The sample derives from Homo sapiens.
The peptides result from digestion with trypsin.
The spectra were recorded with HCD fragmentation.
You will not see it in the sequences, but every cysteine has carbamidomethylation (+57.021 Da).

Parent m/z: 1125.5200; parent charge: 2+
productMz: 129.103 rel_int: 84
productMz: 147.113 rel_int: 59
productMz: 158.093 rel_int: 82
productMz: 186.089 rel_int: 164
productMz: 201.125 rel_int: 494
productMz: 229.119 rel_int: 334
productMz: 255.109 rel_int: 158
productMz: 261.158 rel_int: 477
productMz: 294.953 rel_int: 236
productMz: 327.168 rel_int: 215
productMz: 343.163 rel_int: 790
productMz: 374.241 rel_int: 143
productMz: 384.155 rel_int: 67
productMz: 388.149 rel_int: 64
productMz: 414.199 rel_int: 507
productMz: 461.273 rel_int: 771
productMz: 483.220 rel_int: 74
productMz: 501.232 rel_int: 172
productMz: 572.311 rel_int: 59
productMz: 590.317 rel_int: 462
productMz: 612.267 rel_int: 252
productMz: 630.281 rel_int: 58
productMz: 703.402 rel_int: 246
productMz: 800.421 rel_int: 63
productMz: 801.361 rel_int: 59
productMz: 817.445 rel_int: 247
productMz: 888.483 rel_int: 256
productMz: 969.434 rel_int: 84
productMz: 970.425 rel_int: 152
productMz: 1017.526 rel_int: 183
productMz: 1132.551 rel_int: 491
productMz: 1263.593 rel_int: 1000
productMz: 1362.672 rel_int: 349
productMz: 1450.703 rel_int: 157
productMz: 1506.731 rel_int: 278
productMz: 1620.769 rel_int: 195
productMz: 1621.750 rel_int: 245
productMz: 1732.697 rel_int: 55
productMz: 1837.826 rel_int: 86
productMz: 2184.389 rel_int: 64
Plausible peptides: {"DINASENGSVMDEANLESLNK": "high"}
Monoisotopic mass: 2249.0118 Da | Matched intensity: 84% | Observed mass: 2249.025 Da | Residues whose order the peaks leave open: D1-I2, N7-S9
Explained peaks: y1-H2O 129.103 | y1 147.113 | internal NA-CO 158.093 | internal NA 186.089 | a2 201.125 | b2 229.119 | y2 261.158 | b3 343.163 | y3 374.241 | internal SENG 388.149 | b4 414.199 | y4 461.273 | b5-H2O 483.220 | b5 501.232 | y5-H2O 572.311 | y5 590.317 | b6-H2O 612.267 | b6 630.281 | y6 703.402 | y7-NH3 800.421 | y7 817.445 | y8 888.483 | b10-H2O 969.434 | b10-NH3 970.425 | y9 1017.526 | y10 1132.551 | y11 1263.593 | y12 1362.672 | y15 1620.769